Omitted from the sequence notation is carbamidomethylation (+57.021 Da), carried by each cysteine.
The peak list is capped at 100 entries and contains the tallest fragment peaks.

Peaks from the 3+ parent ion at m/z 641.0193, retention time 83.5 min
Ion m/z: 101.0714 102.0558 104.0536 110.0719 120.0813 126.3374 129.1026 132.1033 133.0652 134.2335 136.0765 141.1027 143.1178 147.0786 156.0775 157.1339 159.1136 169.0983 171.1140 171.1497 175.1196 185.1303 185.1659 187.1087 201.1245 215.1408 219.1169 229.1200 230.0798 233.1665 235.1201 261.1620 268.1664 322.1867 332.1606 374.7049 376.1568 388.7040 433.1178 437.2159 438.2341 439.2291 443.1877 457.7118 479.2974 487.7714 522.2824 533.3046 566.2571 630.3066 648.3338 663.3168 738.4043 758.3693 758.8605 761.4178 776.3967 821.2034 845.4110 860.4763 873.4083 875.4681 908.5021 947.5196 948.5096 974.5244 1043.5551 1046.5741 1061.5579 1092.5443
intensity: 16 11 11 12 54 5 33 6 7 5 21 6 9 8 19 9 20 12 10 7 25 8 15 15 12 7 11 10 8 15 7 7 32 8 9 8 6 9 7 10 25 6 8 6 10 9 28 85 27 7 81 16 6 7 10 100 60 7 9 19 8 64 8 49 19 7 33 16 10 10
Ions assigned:
175.1196 → y1
533.3046 → y5
648.3338 → y6
761.4178 → y7
860.4763 → y8
947.5196 → y9
1046.5741 → y10
185.1303 → b2
322.1867 → b3
437.2159 → b4
566.2571 → b5
663.3168 → b6
332.1606 → b6(2+)
776.3967 → b7
388.7040 → b7(2+)
875.4681 → b8
438.2341 → b8(2+)
974.5244 → b9
487.7714 → b9(2+)
1061.5579 → b10
1043.5551 → b10-H2O
522.2824 → b10-H2O(2+)
157.1339 → a2
159.1136 → internal VS-CO
169.0983 → internal VS-H2O
187.1087 → internal VS
201.1245 → internal LD-CO
215.1408 → internal TI
229.1200 → internal LD
102.0558 → immonium E
110.0719 → immonium H
Putative IDs:
1. ALHDEPIVVSVLDGSTIR	99%
Modified residues: none
Formula: C84H141N23O28
Precursor mass error: +2.3 ppm
Explained intensity: 64%
Protein's organism: Marchantia polymorpha
Observed mass: 1920.036 Da
Peptide ends: one end was not made by the enzyme
Residues whose order the peaks leave open: A1-L2, G14-I17

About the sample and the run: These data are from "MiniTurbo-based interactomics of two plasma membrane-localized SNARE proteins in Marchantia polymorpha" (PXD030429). In terms of species, the sample is from Marchantia polymorpha. Cleaved with trypsin. Spectra were recorded on Q Exactive using HCD fragmentation.